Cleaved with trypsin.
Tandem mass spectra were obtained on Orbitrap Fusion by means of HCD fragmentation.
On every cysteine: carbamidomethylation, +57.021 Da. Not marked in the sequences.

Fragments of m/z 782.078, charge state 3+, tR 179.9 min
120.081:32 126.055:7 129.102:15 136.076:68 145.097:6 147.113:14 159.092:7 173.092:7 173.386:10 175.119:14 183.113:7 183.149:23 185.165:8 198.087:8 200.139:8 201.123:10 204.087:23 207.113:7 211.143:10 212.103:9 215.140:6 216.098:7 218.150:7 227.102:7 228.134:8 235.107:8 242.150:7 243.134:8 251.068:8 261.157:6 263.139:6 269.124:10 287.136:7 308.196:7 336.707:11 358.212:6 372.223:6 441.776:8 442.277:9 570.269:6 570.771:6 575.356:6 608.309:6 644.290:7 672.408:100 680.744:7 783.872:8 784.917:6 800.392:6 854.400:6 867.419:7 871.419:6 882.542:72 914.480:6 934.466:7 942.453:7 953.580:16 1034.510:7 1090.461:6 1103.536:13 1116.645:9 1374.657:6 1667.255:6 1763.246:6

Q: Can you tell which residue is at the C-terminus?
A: Lysine, written K.

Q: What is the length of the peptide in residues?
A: Number of residues: 22.

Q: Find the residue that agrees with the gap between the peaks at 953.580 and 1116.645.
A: Observed 163.065, residue mass 163.063, matched to tyrosine (Y).

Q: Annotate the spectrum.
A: 147.113 -> y1 +K | 218.150 -> y2 +A | 183.113 -> y3(2+) +F | 575.356 -> y5 +PI | 672.408 -> y6 +P | 336.707 -> y6(2+) | 882.542 -> y8 +PL | 441.776 -> y8(2+) | 953.580 -> y9 +A | 1116.645 -> y10 +Y | 173.092 -> b2 +AT | 287.136 -> b3 +N | 644.290 -> b6 +LDE | 871.419 -> b8 +LN | 942.453 -> b9 +A | 129.102 -> y1-H2O | 200.139 -> y2-H2O | 201.123 -> y2-NH3 | 269.124 -> b3-H2O | 145.097 -> a2 | 183.149 -> internal-PL-CO | 198.087 -> internal-TN-H2O | 207.113 -> internal-AY-CO | 211.143 -> internal-PL | 215.140 -> internal-EL-CO | 216.098 -> internal-TN | 228.134 -> internal-NL | 235.107 -> internal-AY | 243.134 -> internal-EL | 261.157 -> internal-IF | 308.196 -> internal-PLP | 358.212 -> internal-PIF | 120.081 -> imm F | 136.076 -> imm Y | 442.277 -> y8(2+) 13C

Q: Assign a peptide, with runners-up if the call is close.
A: ATNLDELNAQSAYAPLPPIFAK (very high)

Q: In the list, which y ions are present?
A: y1, y2, y3, y5, y6, y8, y9 and y10.